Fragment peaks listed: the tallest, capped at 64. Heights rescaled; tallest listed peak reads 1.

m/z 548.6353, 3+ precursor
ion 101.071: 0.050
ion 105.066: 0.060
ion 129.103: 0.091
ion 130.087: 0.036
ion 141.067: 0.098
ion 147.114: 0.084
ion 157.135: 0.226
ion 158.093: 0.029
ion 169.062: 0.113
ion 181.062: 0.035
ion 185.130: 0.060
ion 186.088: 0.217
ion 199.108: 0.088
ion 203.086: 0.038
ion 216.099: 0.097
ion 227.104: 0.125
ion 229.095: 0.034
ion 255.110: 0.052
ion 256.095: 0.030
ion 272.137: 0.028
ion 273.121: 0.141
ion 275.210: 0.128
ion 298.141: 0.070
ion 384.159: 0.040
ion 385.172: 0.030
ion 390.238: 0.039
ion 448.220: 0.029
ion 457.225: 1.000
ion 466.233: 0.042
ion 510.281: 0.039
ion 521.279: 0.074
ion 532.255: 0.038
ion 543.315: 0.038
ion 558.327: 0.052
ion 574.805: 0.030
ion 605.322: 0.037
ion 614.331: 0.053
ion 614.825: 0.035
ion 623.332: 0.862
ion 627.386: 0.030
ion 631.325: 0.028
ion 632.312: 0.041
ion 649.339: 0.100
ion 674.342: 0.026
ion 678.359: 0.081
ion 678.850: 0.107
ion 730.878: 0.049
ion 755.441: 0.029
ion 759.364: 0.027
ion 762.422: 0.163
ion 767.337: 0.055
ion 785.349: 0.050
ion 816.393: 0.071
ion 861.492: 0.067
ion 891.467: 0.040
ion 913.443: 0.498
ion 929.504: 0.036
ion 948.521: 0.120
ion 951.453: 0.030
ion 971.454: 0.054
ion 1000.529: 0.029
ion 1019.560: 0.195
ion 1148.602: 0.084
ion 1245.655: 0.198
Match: MAIVGQSANLTPADKK
Confidence: fairly confident
Mods: none; Error: +7.8 ppm; From protein: Pyrimidine-nucleoside phosphorylase (DEACI_1291, A0A8S0W2D9); Position in protein: 148-163
Labelled peaks: {"imm(Q)": 101.071, "y1-H2O": 129.103, "y1-NH3": 130.087, "y1": 147.114, "b2": 203.086, "y2": 275.210, "y3": 390.238, "y5": 558.327, "y7-NH3": 755.441}
Further peaks fit a co-eluting peptide: ANSQPEASVLQMDKK/3 at m/z 549.28, with b2 186.088, b3 273.121, y4 521.279, y5 649.339, y6 762.422, b8 785.349, y7 861.492, y8 948.521, y9 1019.560, y10 1148.602, y11 1245.655

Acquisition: Taxonomy: Acididesulfobacillus acetoxydans. Sample details: strain: DSM 29876; material: cells; medium: anoxic basal medium with glycerol and yeast extract; time: mid-exponential phase; treatment: nitrate as electron acceptor (20 mM nitrate). Cleaved with trypsin. Fragment spectra were generated by HCD and measured on Orbitrap Exploris 480.